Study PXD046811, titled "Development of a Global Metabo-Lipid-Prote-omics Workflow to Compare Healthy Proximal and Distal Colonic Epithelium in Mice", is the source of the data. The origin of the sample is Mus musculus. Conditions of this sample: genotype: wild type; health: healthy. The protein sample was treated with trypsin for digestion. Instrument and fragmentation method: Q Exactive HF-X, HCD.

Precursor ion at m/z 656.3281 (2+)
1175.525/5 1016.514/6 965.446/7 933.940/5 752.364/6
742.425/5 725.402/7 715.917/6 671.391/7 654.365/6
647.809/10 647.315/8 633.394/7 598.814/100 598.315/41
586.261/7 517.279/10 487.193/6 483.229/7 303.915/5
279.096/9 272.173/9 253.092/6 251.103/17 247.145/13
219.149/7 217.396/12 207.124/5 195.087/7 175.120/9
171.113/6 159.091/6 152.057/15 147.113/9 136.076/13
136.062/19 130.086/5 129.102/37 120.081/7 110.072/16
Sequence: DYSGFAGVSRPR 99%
Monoisotopic mass: 1310.6367 Da | Error: +3.7 ppm | Cleavages seen: 6 of 11 | Source protein: Bcl-2-associated transcription factor 1 (Bclaf1, Q8K019) | Residues: 784-795 | Protein's organism: Mus musculus
Fragment annotation:
120.081	Imm-F
136.076	Imm-Y
175.120	y1
251.103	a2
272.173	y2
279.096	b2
517.279	y10^2
598.814	y11^2
647.315	precursor-18^2
647.809	precursor-17^2
654.365	y6-17
671.391	y6
725.402	y7-17
742.425	y7
1016.514	y10-17